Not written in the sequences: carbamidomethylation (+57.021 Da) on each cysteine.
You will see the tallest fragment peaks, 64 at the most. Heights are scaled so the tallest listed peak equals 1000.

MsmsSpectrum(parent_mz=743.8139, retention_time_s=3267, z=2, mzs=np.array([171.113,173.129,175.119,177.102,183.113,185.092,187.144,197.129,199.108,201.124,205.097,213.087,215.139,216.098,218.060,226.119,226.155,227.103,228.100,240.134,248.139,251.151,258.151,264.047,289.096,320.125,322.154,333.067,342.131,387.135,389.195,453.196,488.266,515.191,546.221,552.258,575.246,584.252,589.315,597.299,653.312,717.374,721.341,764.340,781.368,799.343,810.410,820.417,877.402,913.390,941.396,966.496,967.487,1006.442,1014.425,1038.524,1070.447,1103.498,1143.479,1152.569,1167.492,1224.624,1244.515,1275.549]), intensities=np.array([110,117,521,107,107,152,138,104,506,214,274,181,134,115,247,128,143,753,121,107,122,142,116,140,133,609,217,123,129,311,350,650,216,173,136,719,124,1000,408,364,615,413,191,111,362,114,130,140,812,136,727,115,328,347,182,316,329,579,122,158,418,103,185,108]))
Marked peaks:
175.119,y1 +R
322.154,y2 +M[+15.9949]
453.196,y3 +M
552.258,y4 +V
653.312,y5 +T
781.368,y6 +Q
941.396,y7 +C
1070.447,y8 +E
1167.492,y9 +P
584.252,y9++
205.097,b2 +FG
320.125,b3 +D
546.221,b5 +PE
389.195,y3-CH4SO
488.266,y4-CH4SO
589.315,y5-CH4SO
717.374,y6-CH4SO
764.340,y6-NH3
877.402,y7-CH4SO
1006.442,y8-CH4SO
1103.498,y9-CH4SO
575.246,y9-H2O++
1275.549,y11-CH4SO
177.102,a2
342.131,int DPE
387.135,int PEC
515.191,int PECQ
Peptide: FGDPECQTVMM[+15.9949]R
Confidence: high, 90%
Next best: FGDPECQTVM[+15.9949]MR - very low, 5%
Modified residues: oxidation on M11; Molecular formula: C60H95N17O21S3; Precursor mass error: +5.5 ppm; Matched intensity: 62%; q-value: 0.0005; Precursor neutral mass: 1485.613 Da

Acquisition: Digestion was done with trypsin. The data come from Q Exactive.